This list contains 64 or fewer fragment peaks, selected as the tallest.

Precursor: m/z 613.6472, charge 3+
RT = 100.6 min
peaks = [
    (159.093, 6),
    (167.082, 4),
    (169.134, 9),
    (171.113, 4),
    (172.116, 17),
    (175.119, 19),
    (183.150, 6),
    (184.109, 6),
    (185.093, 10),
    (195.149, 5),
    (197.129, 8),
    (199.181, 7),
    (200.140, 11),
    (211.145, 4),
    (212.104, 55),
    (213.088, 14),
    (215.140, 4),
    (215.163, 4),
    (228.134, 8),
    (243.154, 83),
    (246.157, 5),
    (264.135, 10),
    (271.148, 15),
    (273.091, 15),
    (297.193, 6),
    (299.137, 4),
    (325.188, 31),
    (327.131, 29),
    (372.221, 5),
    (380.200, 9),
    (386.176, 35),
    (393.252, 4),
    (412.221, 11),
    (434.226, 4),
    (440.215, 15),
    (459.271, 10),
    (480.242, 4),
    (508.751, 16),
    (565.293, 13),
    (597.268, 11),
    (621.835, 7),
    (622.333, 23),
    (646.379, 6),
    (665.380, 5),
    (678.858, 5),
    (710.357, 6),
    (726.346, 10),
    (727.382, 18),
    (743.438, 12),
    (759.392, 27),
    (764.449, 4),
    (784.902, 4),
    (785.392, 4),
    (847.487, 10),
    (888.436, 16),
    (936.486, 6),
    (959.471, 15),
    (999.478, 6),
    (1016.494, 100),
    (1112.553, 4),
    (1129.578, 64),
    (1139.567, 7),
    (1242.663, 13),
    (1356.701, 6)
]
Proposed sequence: [Delta:H(2)C(2)]-IMDPNIIGAEHYNVAR, fairly confident, 90%
Mods: an acetaldehyde adduct on the N-terminus; Backbone bonds with an ion: 13 of 15; Neutral mass: 1837.920 Da
Identified fragments:
175.119 → y1+
246.157 → y2+
459.271 → y4+
622.333 → y5+
759.392 → y6+
380.200 → y6++
888.436 → y7+
959.471 → y8+
480.242 → y8++
1016.494 → y9+
508.751 → y9++
1129.578 → y10+
565.293 → y10++
1242.663 → y11+
621.835 → y11++
1356.701 → y12+
678.858 → y12++
727.382 → y13++
784.902 → y14++
271.148 → b2+
386.176 → b3+
597.268 → b5+
710.357 → b6+
1112.553 → y10-NH3+
243.154 → a2+
171.113 → int. IG
184.109 → int. PN-CO
185.093 → int. DP-CO
200.140 → int. NI-CO
212.104 → int. PN
213.088 → int. DP
228.134 → int. NI
325.188 → int. PNI
327.131 → int. DPN
440.215 → int. DPNI

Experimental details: Species: Bombyx mori. Sample details: material: whole animal; time: pupa, day 3 post-pupation; stage: pupa. The peptides result from digestion with trypsin. Instrument = Orbitrap Exploris 480; fragmentation = HCD.